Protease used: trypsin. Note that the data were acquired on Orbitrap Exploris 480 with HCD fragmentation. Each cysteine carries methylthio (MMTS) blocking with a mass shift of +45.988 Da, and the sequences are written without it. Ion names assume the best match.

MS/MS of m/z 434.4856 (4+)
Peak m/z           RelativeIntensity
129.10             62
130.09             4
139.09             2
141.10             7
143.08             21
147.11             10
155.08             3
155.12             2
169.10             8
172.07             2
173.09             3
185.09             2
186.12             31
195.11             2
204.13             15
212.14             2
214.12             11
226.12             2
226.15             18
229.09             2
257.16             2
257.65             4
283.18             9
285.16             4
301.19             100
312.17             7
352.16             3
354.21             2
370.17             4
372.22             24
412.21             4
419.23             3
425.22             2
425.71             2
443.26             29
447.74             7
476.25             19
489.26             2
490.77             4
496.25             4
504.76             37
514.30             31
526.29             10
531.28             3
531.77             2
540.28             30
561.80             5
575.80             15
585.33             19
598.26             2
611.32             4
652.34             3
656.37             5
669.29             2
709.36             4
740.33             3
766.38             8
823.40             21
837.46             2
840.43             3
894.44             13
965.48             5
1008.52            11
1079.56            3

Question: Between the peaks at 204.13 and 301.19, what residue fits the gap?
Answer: Gap: 97.06 | Match: proline (P) | Residue mass: 97.05

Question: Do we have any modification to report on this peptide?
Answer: Modifications to report: none.

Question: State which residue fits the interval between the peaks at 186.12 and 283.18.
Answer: For a gap of 97.06, the match is proline (P), with residue mass 97.05.

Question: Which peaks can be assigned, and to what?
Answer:
  129.10 y(1)-H2O
  130.09 y(1)-NH3
  143.08 int. AA
  147.11 y(1)
  155.08 int. PG
  169.10 b(2)-NH3
  172.07 int. GGG
  185.09 int. PS
  186.12 b(2)
  204.13 y(2)
  214.12 int. AAA
  226.12 int. APG
  226.15 int. KP
  229.09 int. GGGG
  257.65 y(6) 2+
  283.18 b(3)
  285.16 int. AAAA
  301.19 y(3)
  354.21 y(4)-H2O
  370.17 int. PSAGG
  372.22 y(4)
  419.23 b(10) 2+
  443.26 y(5)
  447.74 b(11) 2+
  476.25 b(12) 2+
  496.25 b(13)-NH3 2+
  504.76 b(13) 2+
  514.30 y(6)
  531.28 b(14)-H2O 2+
  531.77 b(14)-NH3 2+
  540.28 b(14) 2+
  575.80 b(15) 2+
  585.33 y(7)
  611.32 b(16) 2+
  656.37 y(8)
  709.36 b(19)-NH3 2+
  837.46 b(10)
  1008.52 b(13)
  1079.56 b(14)

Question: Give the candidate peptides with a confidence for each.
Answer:
#1 GKPKPSAGGGGGGAAAAAAPGK 99%

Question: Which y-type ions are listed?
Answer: y1, y2, y3, y4, y5, y6, y7 and y8.

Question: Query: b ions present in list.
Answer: b2, b3, b10, b11, b12, b13, b14, b15 and b16.

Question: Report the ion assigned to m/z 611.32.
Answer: The peak at m/z 611.32 is the ion b(16) 2+, which here means the first 16 residues (GKPKPSAGGGGGGAAA), charge 2+.